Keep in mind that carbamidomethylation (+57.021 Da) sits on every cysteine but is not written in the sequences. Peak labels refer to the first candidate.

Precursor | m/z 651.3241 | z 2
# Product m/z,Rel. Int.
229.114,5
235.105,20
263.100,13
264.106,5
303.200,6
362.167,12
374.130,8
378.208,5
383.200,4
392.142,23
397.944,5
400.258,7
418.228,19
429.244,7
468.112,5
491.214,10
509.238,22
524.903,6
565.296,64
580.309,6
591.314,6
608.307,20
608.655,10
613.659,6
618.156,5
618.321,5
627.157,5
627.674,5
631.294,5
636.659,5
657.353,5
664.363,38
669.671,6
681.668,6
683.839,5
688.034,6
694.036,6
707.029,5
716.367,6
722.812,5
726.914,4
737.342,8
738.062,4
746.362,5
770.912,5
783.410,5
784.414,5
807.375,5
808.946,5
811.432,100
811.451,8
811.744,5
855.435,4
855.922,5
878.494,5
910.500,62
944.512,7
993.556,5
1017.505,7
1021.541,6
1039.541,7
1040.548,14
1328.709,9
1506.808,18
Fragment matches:
mz,ion
303.20,y3
418.23,y4
565.30,y5
664.36,y6
811.43,y7
910.50,y8
1039.54,y9
263.10,b2
392.14,b3
491.21,b4
737.34,b6
374.13,b3-H2O
235.11,a2
362.17,VFD internal
509.24,FVFD internal
Leading candidate: DFEVFVFDVGK
Match confidence: 99%
PTMs: none | Molecular formula: C63H88N12O18 | Theoretical neutral mass: 1300.6340 Da | Share of listed intensity explained: 58% | Backbone bonds with an ion: 7 of 10

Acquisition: The digesting enzyme was trypsin. MS/MS acquired on timsTOF Pro.